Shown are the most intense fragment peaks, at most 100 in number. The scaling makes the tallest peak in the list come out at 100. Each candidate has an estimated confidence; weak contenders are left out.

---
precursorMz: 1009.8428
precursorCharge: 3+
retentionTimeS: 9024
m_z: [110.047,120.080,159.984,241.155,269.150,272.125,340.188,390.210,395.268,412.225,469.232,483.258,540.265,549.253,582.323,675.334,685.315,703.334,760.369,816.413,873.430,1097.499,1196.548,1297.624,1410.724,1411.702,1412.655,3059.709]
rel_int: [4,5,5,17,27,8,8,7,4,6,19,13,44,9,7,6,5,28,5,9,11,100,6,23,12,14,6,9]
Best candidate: [Delta:H(2)C(2)]-EIAEAYLGYPVTNAVITVPAYFNDSQR (40%)
Measured neutral mass: 3026.507 Da
Fragment annotation:
  120.08 immonium F
  241.16 a2+
  269.15 b2+
  272.13 internal AEA
  340.19 b3+
  390.21 y3+
  469.23 b4+
  483.26 internal PVTNA
  540.27 b5+
  549.25 y9++
  582.32 internal PVTNAV
  675.33 a6+
  685.32 b6-H2O+
  703.33 b6+
  816.41 b7+
  873.43 b8+
  1097.50 y9+
  1196.55 y10+
  1297.62 y11+
  1410.72 y12+

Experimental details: enzyme=trypsin. The data were collected using HCD fragmentation.